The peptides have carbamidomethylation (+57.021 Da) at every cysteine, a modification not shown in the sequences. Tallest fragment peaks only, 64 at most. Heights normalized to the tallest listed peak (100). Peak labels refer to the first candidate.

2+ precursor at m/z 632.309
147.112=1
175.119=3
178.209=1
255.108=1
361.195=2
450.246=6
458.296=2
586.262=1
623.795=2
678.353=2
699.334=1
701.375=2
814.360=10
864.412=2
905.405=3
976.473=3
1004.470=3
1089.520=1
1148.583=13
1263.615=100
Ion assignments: 175.12: y1 +R; 450.25: y3 +FQ; 678.35: y5 +LD; 864.41: y7 +GE; 1148.58: y9 +RQ; 586.26: b5; 699.33: b6 +L; 814.36: b7 +D; 255.11: b2-NH3; 623.80: precursor-NH3++
Putative peptide: DRQGELDFQR (confidence 99%)
Formula: C52H82N18O19 | Explained intensity: 26% | Bonds covered: 6 of 9 | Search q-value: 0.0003 | Order not fixed by the main ion series: R2-Q3, G4-E5, F8-Q9

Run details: The study covers Spodoptera frugiperda and Trichoplusia ni. Recorded for this sample: strain: High Five; material: cells; extract: tryptic peptides, high pH reversed-phase prefractionated; method: MaxQuant Andromeda peak list, HCD FTMS. The proteins underwent trypsin digestion. The software merged each recognised isotope cluster into one peak at charge 1.